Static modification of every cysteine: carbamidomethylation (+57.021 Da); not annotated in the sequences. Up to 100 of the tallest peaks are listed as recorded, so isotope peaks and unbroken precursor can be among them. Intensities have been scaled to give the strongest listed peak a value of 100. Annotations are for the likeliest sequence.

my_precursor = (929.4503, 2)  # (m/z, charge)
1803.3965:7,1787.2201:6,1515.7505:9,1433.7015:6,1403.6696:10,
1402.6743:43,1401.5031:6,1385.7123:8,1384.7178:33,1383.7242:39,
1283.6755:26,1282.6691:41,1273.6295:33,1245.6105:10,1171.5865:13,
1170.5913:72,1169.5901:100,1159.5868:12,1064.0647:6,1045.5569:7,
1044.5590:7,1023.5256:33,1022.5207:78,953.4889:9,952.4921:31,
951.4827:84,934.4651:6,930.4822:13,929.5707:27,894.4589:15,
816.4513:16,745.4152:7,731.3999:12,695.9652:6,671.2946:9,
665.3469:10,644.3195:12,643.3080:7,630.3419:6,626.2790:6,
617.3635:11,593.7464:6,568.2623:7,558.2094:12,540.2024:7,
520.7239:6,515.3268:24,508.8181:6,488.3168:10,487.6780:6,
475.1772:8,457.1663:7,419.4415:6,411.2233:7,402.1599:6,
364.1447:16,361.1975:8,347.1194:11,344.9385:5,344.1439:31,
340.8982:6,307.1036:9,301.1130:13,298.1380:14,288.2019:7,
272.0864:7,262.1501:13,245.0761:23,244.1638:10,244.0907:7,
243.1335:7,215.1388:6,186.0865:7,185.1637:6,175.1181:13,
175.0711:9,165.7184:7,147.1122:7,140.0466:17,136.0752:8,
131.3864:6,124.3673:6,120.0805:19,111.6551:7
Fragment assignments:
| m/z | ion |
|---|---|
| 175.12 | y1 +R |
| 288.20 | y2 +I |
| 515.33 | y4 +NL |
| 731.40 | y6 +TD |
| 894.46 | y7 +Y |
| 951.48 | y8 +G |
| 1022.52 | y9 +A |
| 1169.59 | y10 +F |
| 1282.67 | y11 +L |
| 1383.72 | y12 +T |
| 175.07 | b2 +SS |
| 347.12 | b4 +DG |
| 475.18 | b5 +Q |
| 934.47 | y8-NH3 |
| 272.09 | b3-H2O |
| 457.17 | b5-H2O |
| 558.21 | b6-H2O |
| 671.29 | b7-H2O |
| 186.09 | GQ internal |
| 215.14 | TL internal |
| 301.11 | DGQ internal |
| 402.16 | DGQT internal |
| 120.08 | immonium F |
| 136.08 | immonium Y |
| 952.49 | y8 isotope |
| 953.49 | y8 2nd isotope |
| 1023.53 | y9 isotope |
| 1170.59 | y10 isotope |
| 1171.59 | y10 2nd isotope |
| 1283.68 | y11 isotope |
| 1384.72 | y12 isotope |
| 1385.71 | y12 2nd isotope |
Possible identities:
* SSDGQTLFAGYTDNLIR, confident, 99%
Molecular formula: C80H124N22O29; Backbone bonds with an ion: 12 of 16; Precursor neutral mass: 1856.886 Da; Cleavage: one end was not made by the enzyme; Order taken from the database: D3-G4, T12-D13, N14-L15

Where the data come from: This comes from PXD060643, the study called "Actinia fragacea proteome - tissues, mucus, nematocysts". The sample under study is from Actinia fragacea. The sample: extract: SDT buffer protein extract, trypsin digest. Peptides were generated by digestion with trypsin. Data were collected on Q Exactive HF.